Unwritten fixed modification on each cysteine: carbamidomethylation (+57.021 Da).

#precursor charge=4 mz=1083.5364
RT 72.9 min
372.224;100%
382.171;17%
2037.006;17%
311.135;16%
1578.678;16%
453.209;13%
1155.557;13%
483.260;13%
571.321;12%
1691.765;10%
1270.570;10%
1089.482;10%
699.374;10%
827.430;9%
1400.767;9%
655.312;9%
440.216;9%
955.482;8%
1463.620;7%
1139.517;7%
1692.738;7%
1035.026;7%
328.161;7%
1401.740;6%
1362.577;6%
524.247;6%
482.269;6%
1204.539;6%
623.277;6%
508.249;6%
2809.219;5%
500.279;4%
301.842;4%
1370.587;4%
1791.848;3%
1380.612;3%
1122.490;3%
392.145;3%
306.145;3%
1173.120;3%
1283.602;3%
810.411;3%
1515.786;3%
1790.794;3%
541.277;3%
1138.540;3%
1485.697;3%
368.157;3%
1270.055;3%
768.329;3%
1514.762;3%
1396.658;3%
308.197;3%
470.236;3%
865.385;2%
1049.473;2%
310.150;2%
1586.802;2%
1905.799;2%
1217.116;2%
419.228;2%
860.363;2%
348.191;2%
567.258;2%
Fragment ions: y3 372.224, y4 500.279, y5 571.321, y6 699.374, y7 827.430, y8 955.482, y10 1155.557, y11 1283.602, b3 328.161, b5 470.236, b6 541.277, b7 655.312, y4-H2O 482.269, y4-NH3 483.260, y7-NH3 810.411, y10-NH3 1138.540, b3-H2O 310.150, b3-NH3 311.135, b4-NH3 382.171, b5-NH3 453.209, b6-NH3 524.247, b19-H2O 2037.006, b22-NH3^2 1173.120, internal-PPI 308.197
Best hit: QQAAAANPVTTEVLIDREFPPISPDEEEQAEQQQAQPQK (0.90)
Mods: none | Chemical formula: C185H292N52O68 | Intensity explained: 59% | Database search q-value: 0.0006 | Protein: Uncharacterized protein (SMACR_02451, A0A8S8ZND1) | Precursor neutral mass: 4330.116 Da | Order not shown by the fragments: Q1-A3, P8-E28, A30-E31, P37-K39

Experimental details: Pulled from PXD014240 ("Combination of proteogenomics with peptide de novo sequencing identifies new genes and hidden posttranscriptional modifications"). The sample was sourced from Sordaria macrospora. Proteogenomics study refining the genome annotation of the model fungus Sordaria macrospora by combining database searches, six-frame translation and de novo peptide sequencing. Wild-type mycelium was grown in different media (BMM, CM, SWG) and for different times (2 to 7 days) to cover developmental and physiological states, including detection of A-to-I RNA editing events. Experimental condition: strain: R19027 (wild type); genotype: wild type; genome: PRJNA391581; material: mycelium; time: 7 days; medium: BMM liquid medium; method: trypsin digestion, pH 8. Proteins were subjected to digestion with trypsin.